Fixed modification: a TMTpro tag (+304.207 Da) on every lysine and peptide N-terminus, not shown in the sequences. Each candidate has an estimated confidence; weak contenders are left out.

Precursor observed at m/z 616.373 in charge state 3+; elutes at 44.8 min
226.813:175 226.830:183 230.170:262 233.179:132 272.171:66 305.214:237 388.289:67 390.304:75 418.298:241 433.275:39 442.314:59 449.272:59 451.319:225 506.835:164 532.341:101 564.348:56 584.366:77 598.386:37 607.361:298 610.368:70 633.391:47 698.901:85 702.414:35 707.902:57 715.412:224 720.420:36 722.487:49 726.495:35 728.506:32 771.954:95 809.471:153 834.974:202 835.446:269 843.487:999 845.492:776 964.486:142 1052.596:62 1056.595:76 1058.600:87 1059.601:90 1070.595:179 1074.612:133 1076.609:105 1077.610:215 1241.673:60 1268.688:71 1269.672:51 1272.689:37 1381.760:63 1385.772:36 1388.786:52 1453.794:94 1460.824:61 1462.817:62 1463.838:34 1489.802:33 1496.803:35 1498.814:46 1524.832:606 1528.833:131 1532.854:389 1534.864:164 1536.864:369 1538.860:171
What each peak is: 835.446 b5, 418.298 b1, 305.214 intact tag, 451.319 y1, 715.412 y7^2, 506.835 y3^2, 964.486 b6, 532.341 b2, 698.901 b7^2, 390.304 a1, 610.368 p-18^3, 442.314 y2^2, 564.348 y4^2, 633.391 b3, 720.420 b4, 702.414 b4-18
What it could be:
* LNTSDEKK, probability 0.99
Backbone bonds with an ion: 7 of 7 | Protein's organism: Bdellovibrio bacteriovorus | Order not fixed by the main ion series: none

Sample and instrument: This sample is of Bdellovibrio bacteriovorus HD100 origin. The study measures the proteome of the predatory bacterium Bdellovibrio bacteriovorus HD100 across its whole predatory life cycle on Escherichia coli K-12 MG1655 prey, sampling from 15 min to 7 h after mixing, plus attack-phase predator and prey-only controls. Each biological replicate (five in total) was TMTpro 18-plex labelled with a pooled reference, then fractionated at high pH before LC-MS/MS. Recorded for this sample: strain: HD100 and K-12 MG1655; material: cell pellet; genotype: wild type; medium: Ca/HEPES buffer. Proteins were cut into peptides with trypsin. The mass spectrometer used for acquisition was Orbitrap Fusion Lumos.